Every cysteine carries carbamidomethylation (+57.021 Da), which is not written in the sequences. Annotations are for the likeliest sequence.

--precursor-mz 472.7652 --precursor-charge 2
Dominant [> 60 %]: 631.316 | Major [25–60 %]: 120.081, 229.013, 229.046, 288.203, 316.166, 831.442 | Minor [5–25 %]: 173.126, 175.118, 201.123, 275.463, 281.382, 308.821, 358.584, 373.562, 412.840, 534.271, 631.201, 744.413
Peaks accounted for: 175.118: y1 | 288.203: y2 | 534.271: y4 | 631.316: y5 | 316.166: y5^2 | 744.413: y6 | 831.442: y7 | 201.123: b2 | 173.126: a2
Plausible peptides:
* LSLPMDIR - high, 99%
Molecular formula: C41H73N11O12S
Matched intensity: 55%
Taxon: Homo sapiens
Precursor neutral mass: 943.516 Da
Order not shown by the fragments: M5-D6

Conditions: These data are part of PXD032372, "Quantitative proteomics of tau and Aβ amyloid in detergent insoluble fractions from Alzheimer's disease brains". Sample species: Homo sapiens. Recorded for this sample: material: frontal cortex; clinical group: Alzheimer's disease. The protease here was trypsin. Fragmentation was carried out by HCD, with Orbitrap Eclipse as the instrument.